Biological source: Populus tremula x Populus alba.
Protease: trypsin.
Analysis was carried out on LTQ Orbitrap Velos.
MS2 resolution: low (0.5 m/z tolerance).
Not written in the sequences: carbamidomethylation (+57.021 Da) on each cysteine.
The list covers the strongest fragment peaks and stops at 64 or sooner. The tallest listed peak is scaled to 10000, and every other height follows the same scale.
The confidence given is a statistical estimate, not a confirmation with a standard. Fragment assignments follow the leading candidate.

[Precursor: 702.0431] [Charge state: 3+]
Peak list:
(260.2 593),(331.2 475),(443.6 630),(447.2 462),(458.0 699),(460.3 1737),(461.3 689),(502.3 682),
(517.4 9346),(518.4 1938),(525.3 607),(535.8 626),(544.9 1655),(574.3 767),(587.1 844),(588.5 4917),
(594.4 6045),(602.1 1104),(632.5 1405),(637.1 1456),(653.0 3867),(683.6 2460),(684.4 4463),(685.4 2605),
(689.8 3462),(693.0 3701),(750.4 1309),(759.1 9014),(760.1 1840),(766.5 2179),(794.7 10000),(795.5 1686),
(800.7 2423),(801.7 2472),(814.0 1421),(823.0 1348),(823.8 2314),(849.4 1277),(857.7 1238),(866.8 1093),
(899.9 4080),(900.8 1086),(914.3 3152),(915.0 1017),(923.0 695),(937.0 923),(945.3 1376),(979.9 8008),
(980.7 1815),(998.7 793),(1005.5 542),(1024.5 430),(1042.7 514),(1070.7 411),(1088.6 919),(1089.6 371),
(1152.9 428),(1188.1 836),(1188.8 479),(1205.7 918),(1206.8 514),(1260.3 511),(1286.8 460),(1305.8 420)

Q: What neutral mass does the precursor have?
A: Subtract 1.00728 from the m/z and multiply the result by 3: 2103.107 Da.

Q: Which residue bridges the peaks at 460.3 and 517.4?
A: It works out to 57.1, which fits glycine (G) (residue mass 57.0).

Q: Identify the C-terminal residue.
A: It is lysine (K).

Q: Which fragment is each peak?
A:
- 260.2: y2+
- 460.3: y4+
- 517.4: y5+
- 588.5: y6+
- 800.7: y8+
- 899.9: y9+
- 998.7: y10+
- 801.7: y17++
- 945.3: y20++
- 331.2: b3+
- 574.3: b6+
- 1005.5: b11+
- 1205.7: b13+
- 653.0: b14++
- 759.1: b16++
- 794.7: b17++
- 823.0: b18++
- 866.8: b19++
- 923.0: b20++
- 979.9: b21++
- 683.6: y7-H2O+
- 1088.6: b12-H2O+
- 544.9: b12-H2O++
- 594.4: b13-H2O++
- 1286.8: b14-H2O+
- 814.0: b18-H2O++
- 857.7: b19-H2O++
- 914.3: b20-H2O++
- 461.3: y4+ isotope
- 518.4: y5+ isotope
- 900.8: y9+ isotope
- 1206.8: b13+ isotope

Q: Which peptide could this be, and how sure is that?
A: SQDTAAGDGTTTVVVIAGSLLK (prob. 99%)

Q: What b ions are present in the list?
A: b3, b6, b11, b13, b14, b16, b17, b18, b19, b20 and b21.

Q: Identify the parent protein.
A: T-complex protein 1 subunit delta (POPTR_015G042600, A0A2K1XHT7, Populus trichocarpa), residues 90 to 111; the same sequence is also encoded elsewhere (other genes: 5).